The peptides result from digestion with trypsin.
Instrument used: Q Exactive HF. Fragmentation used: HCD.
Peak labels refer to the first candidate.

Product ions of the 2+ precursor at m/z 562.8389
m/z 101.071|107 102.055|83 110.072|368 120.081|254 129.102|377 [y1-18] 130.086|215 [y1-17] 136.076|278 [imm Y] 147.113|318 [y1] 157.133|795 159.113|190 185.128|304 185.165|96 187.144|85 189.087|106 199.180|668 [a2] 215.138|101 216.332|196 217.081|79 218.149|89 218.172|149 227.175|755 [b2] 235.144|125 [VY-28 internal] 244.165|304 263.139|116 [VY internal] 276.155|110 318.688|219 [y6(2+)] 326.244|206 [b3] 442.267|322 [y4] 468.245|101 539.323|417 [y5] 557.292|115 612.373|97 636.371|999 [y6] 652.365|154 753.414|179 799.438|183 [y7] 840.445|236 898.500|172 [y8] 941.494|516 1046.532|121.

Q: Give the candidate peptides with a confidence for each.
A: LIVYPPPPTK, 0.99